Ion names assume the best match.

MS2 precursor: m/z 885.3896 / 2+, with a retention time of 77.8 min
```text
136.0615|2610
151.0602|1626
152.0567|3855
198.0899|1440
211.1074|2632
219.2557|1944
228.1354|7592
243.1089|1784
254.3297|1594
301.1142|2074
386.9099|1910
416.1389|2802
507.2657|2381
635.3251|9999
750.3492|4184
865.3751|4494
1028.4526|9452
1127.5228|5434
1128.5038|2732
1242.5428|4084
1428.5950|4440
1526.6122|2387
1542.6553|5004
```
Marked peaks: 507.2657 [y_4], 635.3251 [y_5 +Q], 750.3492 [y_6 +D], 865.3751 [y_7 +D], 1028.4526 [y_8 +Y], 1127.5228 [y_9 +V], 1242.5428 [y_10 +D], 1428.5950 [y_12 +GE], 1542.6553 [y_13 +N], 228.1354 [b_2 +VQ], 211.1074 [b_2-NH3], 243.1089 [int(QN)], 301.1142 [int(NGE)], 416.1389 [int(NGED)]
Putative peptide: VQNGEDVYDDQGRQF 99%
Calculated mass: 1768.7653 Da | Error: -0.3 ppm | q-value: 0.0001 | Protein match: Thioredoxin reductase, putative (AFUA_5G03540, Q4WEM5) | Location: 241-255 | Precursor neutral mass: 1768.765 Da

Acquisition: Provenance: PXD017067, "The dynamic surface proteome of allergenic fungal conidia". The study profiles surface-exposed and secreted proteins of allergenic fungal conidia by trypsin shaving, comparing the Aspergillus fumigatus surface proteome across growth temperatures and germination stages, and extends the comparison to Alternaria alternata, Penicillium rubens and Cladosporium herbarum. Conditions of this sample: strain: CEA10; material: resting conidia. The protease here was trypsin. The spectra were recorded on Q Exactive.